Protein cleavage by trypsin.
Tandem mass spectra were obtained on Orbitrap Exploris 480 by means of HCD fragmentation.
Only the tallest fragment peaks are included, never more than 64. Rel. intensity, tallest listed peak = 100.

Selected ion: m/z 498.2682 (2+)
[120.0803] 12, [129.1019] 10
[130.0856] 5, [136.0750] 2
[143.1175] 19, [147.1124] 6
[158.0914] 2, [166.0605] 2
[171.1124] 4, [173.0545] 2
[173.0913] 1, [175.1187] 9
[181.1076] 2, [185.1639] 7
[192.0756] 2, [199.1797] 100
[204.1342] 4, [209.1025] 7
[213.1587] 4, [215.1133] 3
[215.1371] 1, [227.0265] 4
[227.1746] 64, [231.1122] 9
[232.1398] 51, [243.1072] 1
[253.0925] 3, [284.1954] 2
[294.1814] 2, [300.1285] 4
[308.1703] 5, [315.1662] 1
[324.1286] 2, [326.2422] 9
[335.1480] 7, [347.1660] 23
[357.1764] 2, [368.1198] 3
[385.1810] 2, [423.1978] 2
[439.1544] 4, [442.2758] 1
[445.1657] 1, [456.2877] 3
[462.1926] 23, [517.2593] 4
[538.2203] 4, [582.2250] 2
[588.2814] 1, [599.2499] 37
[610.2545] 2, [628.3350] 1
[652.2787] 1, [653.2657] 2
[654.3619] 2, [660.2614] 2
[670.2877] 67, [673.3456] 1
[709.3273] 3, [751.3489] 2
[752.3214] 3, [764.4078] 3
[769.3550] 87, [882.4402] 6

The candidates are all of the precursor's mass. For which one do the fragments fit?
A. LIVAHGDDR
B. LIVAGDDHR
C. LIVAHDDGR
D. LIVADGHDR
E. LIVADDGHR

C = LIVAHDDGR. The b and y ion matches total 10 for A, 9 for B, 12 for C, 9 for D and 9 for E.

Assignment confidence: 99%
Matched peaks:
int VA-CO	143.12
y1-NH3	158.09
int VA	171.11
int DG	173.05
y1	175.12
int AH-CO	181.11
int IV-CO	185.16
a2	199.18
int AH	209.10
int IV	213.16
y2-NH3	215.11
b2	227.17
y2	232.14
int HD	253.09
int IVA	284.20
y5^2+	300.13
int VAH	308.17
int AHD	324.13
b3	326.24
y3	347.17
int HDD	368.12
y7^2+	385.18
int VAHD	423.20
int AHDD	439.15
y4-NH3	445.17
y4	462.19
y5-NH3	582.23
y5	599.25
y6-H2O	652.28
y6-NH3	653.27
y6	670.29
y7-H2O	751.35
y7	769.36
y8	882.44